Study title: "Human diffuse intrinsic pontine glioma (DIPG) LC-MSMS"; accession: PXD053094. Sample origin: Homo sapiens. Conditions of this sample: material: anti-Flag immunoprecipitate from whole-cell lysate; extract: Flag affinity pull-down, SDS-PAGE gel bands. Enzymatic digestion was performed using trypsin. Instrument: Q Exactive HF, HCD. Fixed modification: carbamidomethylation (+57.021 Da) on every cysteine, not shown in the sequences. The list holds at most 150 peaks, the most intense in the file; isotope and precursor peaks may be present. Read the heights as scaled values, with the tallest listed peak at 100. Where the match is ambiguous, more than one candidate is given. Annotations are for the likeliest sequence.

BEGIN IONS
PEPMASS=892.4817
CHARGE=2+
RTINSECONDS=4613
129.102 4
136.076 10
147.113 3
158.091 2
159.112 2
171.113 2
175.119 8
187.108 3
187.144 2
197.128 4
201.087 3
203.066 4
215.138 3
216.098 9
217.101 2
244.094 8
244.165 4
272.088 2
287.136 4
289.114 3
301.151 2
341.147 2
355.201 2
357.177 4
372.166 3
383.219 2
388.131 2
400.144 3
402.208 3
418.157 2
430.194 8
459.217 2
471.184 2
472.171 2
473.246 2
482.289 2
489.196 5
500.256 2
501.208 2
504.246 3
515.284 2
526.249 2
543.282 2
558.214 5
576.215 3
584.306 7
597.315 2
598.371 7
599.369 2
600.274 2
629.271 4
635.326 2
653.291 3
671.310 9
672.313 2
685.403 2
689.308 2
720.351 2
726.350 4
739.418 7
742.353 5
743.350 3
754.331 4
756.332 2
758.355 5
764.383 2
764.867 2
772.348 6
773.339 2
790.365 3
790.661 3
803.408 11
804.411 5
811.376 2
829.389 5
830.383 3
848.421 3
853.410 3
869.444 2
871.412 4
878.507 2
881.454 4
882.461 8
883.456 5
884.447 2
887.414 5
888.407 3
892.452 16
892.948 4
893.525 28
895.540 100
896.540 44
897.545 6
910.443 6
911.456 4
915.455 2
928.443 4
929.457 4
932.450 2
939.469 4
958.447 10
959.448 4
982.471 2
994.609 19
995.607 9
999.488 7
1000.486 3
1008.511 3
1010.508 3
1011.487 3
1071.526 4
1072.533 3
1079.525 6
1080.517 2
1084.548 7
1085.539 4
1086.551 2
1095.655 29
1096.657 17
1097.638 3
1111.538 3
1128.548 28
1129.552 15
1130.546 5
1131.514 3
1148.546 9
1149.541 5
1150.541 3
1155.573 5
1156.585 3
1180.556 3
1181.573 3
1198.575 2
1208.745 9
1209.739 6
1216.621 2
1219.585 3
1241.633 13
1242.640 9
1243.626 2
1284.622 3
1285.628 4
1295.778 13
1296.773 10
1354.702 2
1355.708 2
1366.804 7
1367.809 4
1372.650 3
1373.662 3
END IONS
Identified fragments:
175.119: y(1)
598.371: y(5)
685.403: y(6)
895.540: y(8)
994.609: y(9)
1095.655: y(10)
1208.745: y(11)
1295.778: y(12)
1366.804: y(13)
203.066: b(2)
418.157: b(4)
489.196: b(5)
689.308: b(7)
790.365: b(8)
158.091: y(1)-17
878.507: y(8)-17
739.418: y(14)-17^2
272.088: b(3)-18
400.144: b(4)-18
471.184: b(5)-18
472.171: b(5)-17
558.214: b(6)-18
671.310: b(7)-18
772.348: b(8)-18
773.339: b(8)-17
871.412: b(9)-18
187.144: int(LT-28)
197.128: int(VP)
215.138: int(LT)
216.098: int(SQ)
287.136: int(SQA)
217.101: int(SQ) iso1
599.369: y(5) iso1
672.313: b(7)-18 iso1
896.540: y(8) iso1
897.545: y(8) iso2
995.607: y(9) iso1
1096.657: y(10) iso1
1209.739: y(11) iso1
1296.773: y(12) iso1
1367.809: y(13) iso1
Rank 1: SDSQASLTVPLSPQVVR
Confidence: firm, 99%
Competing matches: none in contention
Mods: none; Mass error: +0.7 ppm; Cleavages seen: 10 of 16; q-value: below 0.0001; Source protein: Guanine nucleotide exchange protein SMCR8 (SMCR8, Q8TEV9); Protein's organism: Homo sapiens; Neutral mass: 1782.949 Da; Order not shown by the fragments: S1-D2, S3-Q4, P10-L11, P13-V16